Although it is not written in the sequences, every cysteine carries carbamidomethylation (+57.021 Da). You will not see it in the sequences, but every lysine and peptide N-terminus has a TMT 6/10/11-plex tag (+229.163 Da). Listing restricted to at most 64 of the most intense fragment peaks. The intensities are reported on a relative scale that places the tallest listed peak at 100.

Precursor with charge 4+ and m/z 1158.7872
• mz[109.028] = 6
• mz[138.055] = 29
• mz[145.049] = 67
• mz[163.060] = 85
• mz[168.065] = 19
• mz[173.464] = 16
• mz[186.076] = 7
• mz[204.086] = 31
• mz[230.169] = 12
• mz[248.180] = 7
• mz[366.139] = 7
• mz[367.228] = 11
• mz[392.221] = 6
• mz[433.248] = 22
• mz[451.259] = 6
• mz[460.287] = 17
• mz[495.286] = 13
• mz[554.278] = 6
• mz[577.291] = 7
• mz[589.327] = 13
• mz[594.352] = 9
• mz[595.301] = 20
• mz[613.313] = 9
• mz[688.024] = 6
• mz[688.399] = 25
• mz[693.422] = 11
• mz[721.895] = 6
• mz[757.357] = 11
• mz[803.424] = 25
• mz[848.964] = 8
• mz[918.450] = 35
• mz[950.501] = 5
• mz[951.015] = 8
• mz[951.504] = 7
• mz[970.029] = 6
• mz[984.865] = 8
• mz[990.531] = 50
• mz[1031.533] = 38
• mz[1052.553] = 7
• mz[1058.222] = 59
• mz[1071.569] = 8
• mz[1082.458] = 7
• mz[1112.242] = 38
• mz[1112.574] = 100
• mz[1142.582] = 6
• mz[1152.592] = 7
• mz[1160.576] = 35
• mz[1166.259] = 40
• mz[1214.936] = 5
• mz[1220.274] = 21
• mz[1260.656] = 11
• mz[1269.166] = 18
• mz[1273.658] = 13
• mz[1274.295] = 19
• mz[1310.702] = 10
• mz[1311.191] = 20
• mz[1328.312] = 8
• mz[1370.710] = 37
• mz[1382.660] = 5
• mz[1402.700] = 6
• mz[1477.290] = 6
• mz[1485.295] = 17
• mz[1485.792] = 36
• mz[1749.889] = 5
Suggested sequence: HQVVNVTQEIEIDDVEALTR carrying about 2093 Da of N-glycan of unsettled composition, taking the precursor as the M+2 isotope peak (prob. 0.90)
Measured neutral mass: 4631.120 Da
Peak assignments: 138.055: HexNAc fragment oxonium; 168.065: HexNAc-2H2O oxonium; 186.076: HexNAc-H2O oxonium; 204.086: HexNAc oxonium; 230.169: tag ion; 366.139: HexHexNAc oxonium; 367.228: b1; 460.287: y4; 495.286: b2; 589.327: y5; 594.352: b3; 688.399: y6; 693.422: b4; 803.424: y7; 918.450: y8; 1031.533: y9; 1160.576: y10; 1269.166: Y0++; 1273.658: y11; 1370.710: Y1++; 1402.700: y12

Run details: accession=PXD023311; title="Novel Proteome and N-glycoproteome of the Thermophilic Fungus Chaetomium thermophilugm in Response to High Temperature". Sample organism: Thermochaetoides thermophila. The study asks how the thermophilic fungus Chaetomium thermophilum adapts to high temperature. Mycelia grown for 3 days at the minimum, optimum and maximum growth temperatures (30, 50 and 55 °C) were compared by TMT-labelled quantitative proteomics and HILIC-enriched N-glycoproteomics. The sample: strain: CGMCC 3.17990; material: mycelium; medium: CCM medium; time: 3 days growth; temperature: 30, 50 and 55 °C mixed in one TMT set; fraction: 11. Protease: trypsin. How were the spectra acquired? On Q Exactive Plus, using HCD.